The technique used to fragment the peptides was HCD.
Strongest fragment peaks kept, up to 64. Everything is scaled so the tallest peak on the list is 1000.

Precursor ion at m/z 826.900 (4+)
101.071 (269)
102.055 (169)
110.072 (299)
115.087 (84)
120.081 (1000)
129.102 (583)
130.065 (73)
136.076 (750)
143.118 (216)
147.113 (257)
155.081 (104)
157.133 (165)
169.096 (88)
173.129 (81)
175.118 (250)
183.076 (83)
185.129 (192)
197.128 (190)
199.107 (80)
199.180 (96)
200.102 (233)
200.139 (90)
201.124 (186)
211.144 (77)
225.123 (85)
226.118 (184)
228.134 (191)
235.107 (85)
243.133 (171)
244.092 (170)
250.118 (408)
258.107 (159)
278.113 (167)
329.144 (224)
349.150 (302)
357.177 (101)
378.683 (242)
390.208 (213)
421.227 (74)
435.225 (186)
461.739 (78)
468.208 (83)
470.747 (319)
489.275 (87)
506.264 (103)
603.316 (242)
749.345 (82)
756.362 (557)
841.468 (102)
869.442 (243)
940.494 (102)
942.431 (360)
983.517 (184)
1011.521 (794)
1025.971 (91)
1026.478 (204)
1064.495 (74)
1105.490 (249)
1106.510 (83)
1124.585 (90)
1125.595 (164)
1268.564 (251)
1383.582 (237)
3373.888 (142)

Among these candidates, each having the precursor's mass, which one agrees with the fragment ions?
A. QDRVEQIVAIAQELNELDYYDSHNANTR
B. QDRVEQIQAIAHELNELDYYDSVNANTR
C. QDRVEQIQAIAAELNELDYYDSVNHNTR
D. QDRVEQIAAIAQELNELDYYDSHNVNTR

The answer is D.

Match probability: 98%
Annotation:
m/z 175.118: y1
m/z 390.208: y3
m/z 489.275: y4
m/z 603.316: y5
m/z 942.431: y8
m/z 1105.490: y9
m/z 1268.564: y10
m/z 1383.582: y11
m/z 244.092: b2
m/z 756.362: b6
m/z 378.683: b6(2+)
m/z 869.442: b7
m/z 435.225: b7(2+)
m/z 940.494: b8
m/z 470.747: b8(2+)
m/z 1011.521: b9
m/z 506.264: b9(2+)
m/z 1124.585: b10
m/z 461.739: b8-H2O(2+)
m/z 101.071: a1
m/z 983.517: a9
m/z 157.133: int. IA-CO
m/z 185.129: int. IA
m/z 200.102: int. AQ
m/z 200.139: int. LN-CO
m/z 225.123: int. EL-H2O
m/z 228.134: int. LN
m/z 243.133: int. EL
m/z 258.107: int. EQ
m/z 329.144: int. AQE
m/z 357.177: int. VEQ
m/z 102.055: imm. E
m/z 110.072: imm. H
m/z 136.076: imm. Y